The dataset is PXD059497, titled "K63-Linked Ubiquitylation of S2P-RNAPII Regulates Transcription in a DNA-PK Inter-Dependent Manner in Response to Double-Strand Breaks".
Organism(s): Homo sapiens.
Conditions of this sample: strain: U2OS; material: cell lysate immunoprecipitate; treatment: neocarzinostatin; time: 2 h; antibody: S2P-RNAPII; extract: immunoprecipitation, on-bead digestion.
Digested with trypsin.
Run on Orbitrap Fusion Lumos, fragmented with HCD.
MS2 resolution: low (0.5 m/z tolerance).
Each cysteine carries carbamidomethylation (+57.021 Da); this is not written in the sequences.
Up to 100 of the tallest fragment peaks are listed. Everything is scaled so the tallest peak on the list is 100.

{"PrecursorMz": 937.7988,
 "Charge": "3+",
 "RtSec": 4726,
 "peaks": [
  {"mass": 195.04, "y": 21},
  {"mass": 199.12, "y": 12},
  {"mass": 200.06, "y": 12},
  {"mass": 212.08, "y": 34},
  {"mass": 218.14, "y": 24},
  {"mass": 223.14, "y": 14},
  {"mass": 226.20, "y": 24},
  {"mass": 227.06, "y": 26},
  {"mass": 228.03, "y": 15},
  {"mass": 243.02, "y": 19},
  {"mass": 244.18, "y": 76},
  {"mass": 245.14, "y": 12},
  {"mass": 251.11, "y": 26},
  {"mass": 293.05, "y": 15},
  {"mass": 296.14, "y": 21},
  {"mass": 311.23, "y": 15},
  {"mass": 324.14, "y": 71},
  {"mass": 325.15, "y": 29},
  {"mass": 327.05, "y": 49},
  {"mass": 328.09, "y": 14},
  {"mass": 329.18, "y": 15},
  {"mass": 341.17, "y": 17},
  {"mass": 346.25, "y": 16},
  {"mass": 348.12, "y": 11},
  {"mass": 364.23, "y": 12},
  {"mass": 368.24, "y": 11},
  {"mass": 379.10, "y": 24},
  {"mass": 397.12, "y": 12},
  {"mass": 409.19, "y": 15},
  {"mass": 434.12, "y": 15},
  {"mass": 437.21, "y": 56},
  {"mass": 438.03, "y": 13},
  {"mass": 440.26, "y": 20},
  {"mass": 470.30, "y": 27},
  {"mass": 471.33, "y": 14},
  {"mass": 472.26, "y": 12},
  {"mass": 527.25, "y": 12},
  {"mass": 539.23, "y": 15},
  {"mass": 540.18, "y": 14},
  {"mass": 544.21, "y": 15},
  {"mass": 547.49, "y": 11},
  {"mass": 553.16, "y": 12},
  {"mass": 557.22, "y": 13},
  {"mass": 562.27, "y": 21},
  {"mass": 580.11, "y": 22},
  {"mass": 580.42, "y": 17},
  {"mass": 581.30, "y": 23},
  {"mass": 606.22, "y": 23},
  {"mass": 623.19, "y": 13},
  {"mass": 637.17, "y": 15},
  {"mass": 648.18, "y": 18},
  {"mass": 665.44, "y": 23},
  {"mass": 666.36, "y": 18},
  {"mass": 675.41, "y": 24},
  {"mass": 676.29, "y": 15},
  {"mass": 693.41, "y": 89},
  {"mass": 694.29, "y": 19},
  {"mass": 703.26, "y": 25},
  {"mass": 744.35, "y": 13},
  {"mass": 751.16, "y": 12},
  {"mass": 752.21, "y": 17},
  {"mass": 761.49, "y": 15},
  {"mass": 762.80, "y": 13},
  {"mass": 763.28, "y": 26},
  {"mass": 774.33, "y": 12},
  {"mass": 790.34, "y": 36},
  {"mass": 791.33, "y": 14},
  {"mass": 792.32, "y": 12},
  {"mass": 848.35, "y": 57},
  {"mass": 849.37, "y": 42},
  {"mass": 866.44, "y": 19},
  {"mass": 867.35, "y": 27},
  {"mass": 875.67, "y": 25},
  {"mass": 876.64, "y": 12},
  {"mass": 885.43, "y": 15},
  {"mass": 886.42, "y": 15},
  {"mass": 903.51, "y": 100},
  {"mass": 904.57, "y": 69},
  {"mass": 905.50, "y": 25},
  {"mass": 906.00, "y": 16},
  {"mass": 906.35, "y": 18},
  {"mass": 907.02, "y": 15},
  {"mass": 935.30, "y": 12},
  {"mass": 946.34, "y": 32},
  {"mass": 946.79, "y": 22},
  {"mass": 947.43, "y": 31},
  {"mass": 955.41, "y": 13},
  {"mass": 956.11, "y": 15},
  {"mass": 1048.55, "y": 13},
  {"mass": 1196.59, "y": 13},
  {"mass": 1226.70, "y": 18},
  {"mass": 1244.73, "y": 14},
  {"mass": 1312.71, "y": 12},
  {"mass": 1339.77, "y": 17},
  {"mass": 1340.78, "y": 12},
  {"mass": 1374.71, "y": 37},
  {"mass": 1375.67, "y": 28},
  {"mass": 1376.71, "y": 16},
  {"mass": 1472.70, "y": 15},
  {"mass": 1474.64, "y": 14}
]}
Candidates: no confident match
Neutral mass: 2810.375 Da